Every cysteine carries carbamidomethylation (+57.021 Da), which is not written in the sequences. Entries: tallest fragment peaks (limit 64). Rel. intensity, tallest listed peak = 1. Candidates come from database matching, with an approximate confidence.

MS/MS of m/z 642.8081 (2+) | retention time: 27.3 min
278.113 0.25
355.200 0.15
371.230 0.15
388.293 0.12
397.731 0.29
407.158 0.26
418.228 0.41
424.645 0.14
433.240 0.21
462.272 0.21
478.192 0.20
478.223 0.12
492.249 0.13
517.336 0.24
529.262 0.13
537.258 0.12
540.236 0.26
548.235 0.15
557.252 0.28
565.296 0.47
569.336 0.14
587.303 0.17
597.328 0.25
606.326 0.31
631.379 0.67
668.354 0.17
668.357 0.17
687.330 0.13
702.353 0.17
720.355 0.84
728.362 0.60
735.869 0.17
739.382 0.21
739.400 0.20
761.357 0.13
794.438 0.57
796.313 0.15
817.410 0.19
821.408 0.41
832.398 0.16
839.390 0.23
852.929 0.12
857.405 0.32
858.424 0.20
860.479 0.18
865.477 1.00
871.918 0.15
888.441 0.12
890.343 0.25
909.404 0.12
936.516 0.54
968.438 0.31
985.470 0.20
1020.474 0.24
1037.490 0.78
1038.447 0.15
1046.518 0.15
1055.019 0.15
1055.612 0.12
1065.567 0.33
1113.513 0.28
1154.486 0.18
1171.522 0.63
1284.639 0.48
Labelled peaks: y(4) (418.228), y(5) +F (565.296), y(6) +Y (728.362), y(7) +E (857.405), y(8) +Q (985.470), y(10) +GE (1171.522), b(5) (557.252), y(7)-H2O (839.390), y(8)-NH3 (968.438), y(10)-NH3 (1154.486), b(5)-NH3 (540.236), a(5) (529.262)
Leading candidate: IGEQEYFDKGV (0.99)
Chemical formula: C58H85N13O20
Monoisotopic mass: 1283.6034 Da
Precursor mass error: -1.3 ppm
Cleavages seen: 6 of 10
From protein: Ketol-acid reductoisomerase (NADP(+)) (ilvC, P58256)
Position in protein: 349-359
Species: Escherichia coli

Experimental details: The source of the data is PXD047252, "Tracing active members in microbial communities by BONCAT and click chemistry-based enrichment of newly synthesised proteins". Species listed for the study: Saccharomyces cerevisiae and Escherichia coli str. K-12 substr. W3110. Experimental condition: extract: newly synthesised protein eluate (amino acid-blocked streptavidin beads). Protease: trypsin. Analysis was carried out on Bruker Daltonics timsTOF series.